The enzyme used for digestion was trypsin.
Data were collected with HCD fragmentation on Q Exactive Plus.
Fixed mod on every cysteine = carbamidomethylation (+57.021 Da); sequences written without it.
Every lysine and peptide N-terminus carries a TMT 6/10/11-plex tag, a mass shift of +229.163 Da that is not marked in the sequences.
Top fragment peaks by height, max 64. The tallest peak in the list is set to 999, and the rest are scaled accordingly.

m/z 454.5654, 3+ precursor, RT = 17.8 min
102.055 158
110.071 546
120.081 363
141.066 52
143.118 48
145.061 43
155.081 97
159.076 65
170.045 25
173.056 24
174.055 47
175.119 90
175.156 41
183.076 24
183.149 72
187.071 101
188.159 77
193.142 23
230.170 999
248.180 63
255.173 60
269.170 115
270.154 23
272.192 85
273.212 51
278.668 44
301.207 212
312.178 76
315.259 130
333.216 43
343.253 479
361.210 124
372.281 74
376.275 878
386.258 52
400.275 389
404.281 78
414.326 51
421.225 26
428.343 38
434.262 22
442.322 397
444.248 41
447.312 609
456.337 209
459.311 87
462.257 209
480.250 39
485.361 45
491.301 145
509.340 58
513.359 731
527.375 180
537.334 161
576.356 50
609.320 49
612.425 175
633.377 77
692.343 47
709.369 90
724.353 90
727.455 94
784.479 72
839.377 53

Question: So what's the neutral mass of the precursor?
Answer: With 1.00728 as the proton mass, (m/z − 1.00728) × 3 = 1360.674 Da.

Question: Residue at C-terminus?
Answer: Lysine [K].

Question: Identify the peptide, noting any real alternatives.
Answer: MTFDDM[Oxidation]K (confidence 99%)

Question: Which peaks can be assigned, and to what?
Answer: imm. F = 120.081, tag ion = 230.170, a1 = 333.216, b1 = 361.210, y1 = 376.275, a2 = 434.262, b2-H2O = 444.248, y2-CH4SO = 459.311, b2 = 462.257, b3 = 609.320, b4 = 724.353, b5 = 839.377
Probable co-eluting peptide: LVAVDGEAK, charge 3, m/z 453.95; its peaks: b2 = 442.322, y2 = 447.312, b3 = 513.359, y3 = 576.356, b4 = 612.425, y4 = 633.377, b5 = 727.455, b6 = 784.479